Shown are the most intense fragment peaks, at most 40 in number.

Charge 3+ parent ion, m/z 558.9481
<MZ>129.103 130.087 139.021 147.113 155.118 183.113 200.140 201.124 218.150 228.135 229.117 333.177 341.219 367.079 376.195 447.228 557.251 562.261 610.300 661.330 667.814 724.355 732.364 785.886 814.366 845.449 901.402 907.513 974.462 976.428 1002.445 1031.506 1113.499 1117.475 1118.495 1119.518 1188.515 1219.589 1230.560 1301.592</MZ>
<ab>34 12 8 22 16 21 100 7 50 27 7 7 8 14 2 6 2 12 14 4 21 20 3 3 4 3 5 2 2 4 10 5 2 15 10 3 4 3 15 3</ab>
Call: NLIDTSGEERNIDAK
Confidence in the match: almost certain, 99%
Alternatives: none found
Backbone bonds with an ion: 8 of 14
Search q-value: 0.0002
Source protein: Clustered-asparagine-rich protein (P13824)
Protein's organism: Plasmodium falciparum
Precursor neutral mass: 1673.822 Da
Stretches of unproven order: N1-L2, T5-S6, G7-E8, E9-I12
Annotation:
129.103,y1-H2O
130.087,y1-NH3
147.113,y1
200.140,a2
201.124,y2-NH3
218.150,y2
228.135,b2
229.117,int(ID)
333.177,y3
341.219,b3
610.300,y11++
667.814,y12++
724.355,y13++
845.449,y7
1031.506,y9
1219.589,y11

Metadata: Sample species: Plasmodium falciparum 3D7. Conditions of this sample: strain: 3D7. Protease used: trypsin. Acquisition details: instrument Q Exactive HF-X, fragmentation HCD.